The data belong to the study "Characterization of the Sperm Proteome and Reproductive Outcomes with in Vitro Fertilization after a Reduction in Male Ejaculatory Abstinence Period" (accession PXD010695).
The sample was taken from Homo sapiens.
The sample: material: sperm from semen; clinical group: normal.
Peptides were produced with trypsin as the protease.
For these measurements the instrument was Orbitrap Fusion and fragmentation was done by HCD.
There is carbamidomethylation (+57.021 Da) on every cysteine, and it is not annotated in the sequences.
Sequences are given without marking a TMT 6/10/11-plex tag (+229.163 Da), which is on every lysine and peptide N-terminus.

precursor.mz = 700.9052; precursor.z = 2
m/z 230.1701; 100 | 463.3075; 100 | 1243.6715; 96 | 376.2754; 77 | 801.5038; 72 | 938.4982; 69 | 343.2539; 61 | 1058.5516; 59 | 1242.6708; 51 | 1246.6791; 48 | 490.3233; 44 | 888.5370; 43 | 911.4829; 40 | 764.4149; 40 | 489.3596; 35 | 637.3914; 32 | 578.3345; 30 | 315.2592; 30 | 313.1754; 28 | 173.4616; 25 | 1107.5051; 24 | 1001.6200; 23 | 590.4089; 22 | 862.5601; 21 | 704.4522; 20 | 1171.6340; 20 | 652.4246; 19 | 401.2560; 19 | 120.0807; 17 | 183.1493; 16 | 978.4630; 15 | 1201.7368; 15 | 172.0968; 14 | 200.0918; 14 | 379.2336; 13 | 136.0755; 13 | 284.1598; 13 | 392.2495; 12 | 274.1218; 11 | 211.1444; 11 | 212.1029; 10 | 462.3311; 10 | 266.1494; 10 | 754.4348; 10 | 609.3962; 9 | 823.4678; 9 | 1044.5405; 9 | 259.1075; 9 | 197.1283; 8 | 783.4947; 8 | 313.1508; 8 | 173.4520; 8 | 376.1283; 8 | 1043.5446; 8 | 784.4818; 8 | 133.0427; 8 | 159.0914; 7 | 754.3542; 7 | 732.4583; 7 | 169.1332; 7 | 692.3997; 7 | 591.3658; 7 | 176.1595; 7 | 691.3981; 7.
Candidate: LFFWN[+0.9840]SK
Conf.: secure, 99%
Also possible: n/a
Mods: deamidation on N5; Elemental formula: C64[13C]8H103N11[15N]2O15; Theoretical neutral mass: 1399.7906 Da; Precursor error: +3.8 ppm; Intensity explained: 46%; Source protein: Cytoplasmic aconitate hydratase (ACO1, P21399); Organism: Homo sapiens
Peak assignments:
imm. F	120.0807
imm. W	159.0914
tag ion	230.1701
a1	315.2592
b1	343.2539
y1	376.2754
a2	462.3311
y2	463.3075
b2	490.3233
y3	578.3345
a3	609.3962
b3	637.3914
y4	764.4149
b4	823.4678
y5	911.4829
b5	938.4982
y6	1058.5516